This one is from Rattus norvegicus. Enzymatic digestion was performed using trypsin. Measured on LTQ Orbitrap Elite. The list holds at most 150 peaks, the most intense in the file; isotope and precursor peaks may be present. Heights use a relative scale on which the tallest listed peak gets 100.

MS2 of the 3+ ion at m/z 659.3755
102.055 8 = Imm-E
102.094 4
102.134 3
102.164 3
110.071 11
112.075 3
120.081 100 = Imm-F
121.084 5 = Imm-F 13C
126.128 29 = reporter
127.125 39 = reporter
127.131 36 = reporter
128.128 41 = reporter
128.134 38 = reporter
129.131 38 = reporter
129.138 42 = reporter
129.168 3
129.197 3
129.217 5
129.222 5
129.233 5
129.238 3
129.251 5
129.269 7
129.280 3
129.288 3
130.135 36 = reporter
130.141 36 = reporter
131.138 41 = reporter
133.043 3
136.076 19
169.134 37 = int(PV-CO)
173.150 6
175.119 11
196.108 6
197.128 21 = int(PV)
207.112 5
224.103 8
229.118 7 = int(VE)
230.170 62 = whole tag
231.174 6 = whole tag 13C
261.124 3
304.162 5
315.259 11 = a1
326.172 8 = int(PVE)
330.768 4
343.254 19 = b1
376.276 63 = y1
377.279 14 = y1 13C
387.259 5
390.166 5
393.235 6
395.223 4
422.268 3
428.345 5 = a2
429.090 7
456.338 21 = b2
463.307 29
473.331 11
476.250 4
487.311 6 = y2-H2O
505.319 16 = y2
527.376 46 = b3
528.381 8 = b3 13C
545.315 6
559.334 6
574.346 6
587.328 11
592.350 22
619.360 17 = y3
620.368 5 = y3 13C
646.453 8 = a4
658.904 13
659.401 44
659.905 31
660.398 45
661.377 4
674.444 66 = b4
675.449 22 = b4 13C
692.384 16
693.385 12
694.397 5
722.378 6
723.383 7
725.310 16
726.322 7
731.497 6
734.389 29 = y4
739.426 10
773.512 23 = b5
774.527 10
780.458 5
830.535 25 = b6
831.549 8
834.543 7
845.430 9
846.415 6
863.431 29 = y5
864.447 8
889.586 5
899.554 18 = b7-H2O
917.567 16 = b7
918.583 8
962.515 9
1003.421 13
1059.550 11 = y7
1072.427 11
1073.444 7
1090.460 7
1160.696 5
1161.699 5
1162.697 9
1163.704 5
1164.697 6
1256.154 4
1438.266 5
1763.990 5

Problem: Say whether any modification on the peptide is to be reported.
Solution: Yes, it carries a TMT 6/10/11-plex tag on the N-terminus and a TMT 6/10/11-plex tag on K14.

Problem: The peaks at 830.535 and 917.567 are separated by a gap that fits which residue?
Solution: The observed gap, 87.032, agrees with the residue mass of serine (S), 87.032.

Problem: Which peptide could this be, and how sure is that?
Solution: [TMT6plex]-IIAFVGSPVEDNEK[TMT6plex] (99%)

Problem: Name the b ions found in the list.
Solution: b1, b2, b3, b4, b5, b6 and b7.